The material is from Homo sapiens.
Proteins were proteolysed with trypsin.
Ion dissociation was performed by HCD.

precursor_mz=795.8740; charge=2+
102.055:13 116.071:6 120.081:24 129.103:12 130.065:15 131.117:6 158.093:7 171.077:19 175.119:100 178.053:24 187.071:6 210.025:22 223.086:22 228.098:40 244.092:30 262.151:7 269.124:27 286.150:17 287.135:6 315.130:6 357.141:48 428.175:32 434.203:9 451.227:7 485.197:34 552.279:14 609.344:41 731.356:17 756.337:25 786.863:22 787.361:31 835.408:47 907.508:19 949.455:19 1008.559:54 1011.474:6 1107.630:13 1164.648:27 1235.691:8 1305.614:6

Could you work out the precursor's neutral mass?
1589.733 Da [(m/z − 1.00728) × 2].

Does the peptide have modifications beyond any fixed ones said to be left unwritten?
Modifications to report: none.

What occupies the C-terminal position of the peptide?
Arginine, R.

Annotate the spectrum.
y1+ at 175.119; y3+ at 451.227; y4+ at 552.279; y6+ at 835.408; y7+ at 949.455; y10+ at 1305.614; y11++ at 731.356; b2+ at 286.150; b6+ at 756.337; y1-NH3+ at 158.093; y2-NH3+ at 287.135; y3-NH3+ at 434.203; b2-NH3+ at 269.124; a1+ at 102.055; parent-H2O++ at 786.863; parent-NH3++ at 787.361; immonium F at 120.081

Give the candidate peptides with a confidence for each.
ERNNQNPWTFER
Est. probability: 99%
Close rivals: nothing close

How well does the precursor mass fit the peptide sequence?
Calculated m/z: 795.8740; error: 0.0 ppm.

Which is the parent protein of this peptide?
Large ribosomal subunit protein uL16m (MRPL16, Q9NX20), residues 206 to 217.

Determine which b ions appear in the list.
b2 and b6.